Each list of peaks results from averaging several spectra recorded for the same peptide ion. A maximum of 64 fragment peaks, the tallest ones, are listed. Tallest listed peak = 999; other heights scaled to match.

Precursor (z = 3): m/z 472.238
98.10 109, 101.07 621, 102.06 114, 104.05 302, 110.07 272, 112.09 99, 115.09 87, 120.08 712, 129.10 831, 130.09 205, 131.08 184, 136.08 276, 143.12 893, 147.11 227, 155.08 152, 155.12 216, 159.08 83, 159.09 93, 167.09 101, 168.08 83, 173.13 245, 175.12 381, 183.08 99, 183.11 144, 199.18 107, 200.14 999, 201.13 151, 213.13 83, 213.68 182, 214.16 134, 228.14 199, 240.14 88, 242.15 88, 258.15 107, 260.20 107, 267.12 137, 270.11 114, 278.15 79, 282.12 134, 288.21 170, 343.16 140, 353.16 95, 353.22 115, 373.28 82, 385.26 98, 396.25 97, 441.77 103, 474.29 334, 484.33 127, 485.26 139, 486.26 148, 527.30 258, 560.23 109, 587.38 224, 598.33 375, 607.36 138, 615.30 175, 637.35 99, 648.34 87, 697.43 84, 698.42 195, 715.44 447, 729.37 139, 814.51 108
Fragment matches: [(147.11, "y1 +K"), (527.30, "y5"), (598.33, "y6 +A"), (729.37, "y7 +M"), (258.15, "b2 +[Carbamidomethyl]-IS"), (486.26, "b4 +LD"), (615.30, "b5 +E"), (129.10, "y1-H2O"), (130.09, "y1-NH3"), (240.14, "b2-H2O"), (353.22, "b3-H2O"), (143.12, "a1"), (282.12, "SGH internal"), (353.16, "ASGH internal"), (102.06, "imm. E"), (104.05, "imm. M"), (110.07, "imm. H")]
Putative peptide: [Carbamidomethyl]-ISLDEAMASGHVK
Confidence in the match: 98%
Intensity explained: 34%
Backbone bonds with an ion: 7 of 12
Taxon: Escherichia coli

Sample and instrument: The material is from Escherichia coli. Fragmentation by HCD.